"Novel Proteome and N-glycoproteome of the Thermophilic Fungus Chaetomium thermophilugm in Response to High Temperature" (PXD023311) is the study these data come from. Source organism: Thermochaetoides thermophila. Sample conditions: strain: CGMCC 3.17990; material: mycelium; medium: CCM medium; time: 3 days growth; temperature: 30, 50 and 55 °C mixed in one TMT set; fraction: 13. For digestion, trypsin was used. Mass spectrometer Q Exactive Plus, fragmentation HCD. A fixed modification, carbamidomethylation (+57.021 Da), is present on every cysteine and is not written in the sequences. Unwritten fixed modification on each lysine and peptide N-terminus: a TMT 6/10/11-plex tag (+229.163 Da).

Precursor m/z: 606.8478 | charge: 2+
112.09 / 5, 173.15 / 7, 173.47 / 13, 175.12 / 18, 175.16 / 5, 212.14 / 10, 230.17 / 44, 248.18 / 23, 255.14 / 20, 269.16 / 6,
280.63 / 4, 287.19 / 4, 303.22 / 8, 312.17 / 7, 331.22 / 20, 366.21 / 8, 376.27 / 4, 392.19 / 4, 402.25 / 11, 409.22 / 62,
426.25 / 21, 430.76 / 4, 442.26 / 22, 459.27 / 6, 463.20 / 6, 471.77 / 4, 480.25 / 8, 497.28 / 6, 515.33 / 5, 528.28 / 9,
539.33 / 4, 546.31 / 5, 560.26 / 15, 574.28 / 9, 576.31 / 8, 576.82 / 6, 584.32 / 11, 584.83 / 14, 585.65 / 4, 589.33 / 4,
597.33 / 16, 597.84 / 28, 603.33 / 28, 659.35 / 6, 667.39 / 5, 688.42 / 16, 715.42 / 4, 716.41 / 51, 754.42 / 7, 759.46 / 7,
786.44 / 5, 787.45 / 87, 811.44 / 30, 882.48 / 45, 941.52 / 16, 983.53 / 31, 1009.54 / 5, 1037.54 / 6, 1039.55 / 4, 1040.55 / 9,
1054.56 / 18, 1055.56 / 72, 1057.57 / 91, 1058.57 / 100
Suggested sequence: TAGSGIAPGPR
Est. probability: 0.99
Could also be: none in contention
Calculated monoisotopic mass: 1211.6825 Da
Bond coverage: 9 of 10
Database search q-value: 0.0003
Neutral mass: 1211.681 Da
Order taken from the database: P8-G9
Ions assigned:
* 175.12 = y1+
* 426.25 = y4+
* 497.28 = y5+
* 667.39 = y7+
* 754.42 = y8+
* 811.44 = y9+
* 882.48 = y10+
* 331.22 = b1+
* 402.25 = b2+
* 459.27 = b3+
* 546.31 = b4+
* 603.33 = b5+
* 716.41 = b6+
* 787.45 = b7+
* 941.52 = b9+
* 255.14 = y2-NH3+
* 312.17 = y3-NH3+
* 409.22 = y4-NH3+
* 480.25 = y5-NH3+
* 303.22 = a1+
* 688.42 = a6+
* 597.84 = parent-H2O++
* 112.09 = R-NH3 immonium
* 230.17 = cleaved tag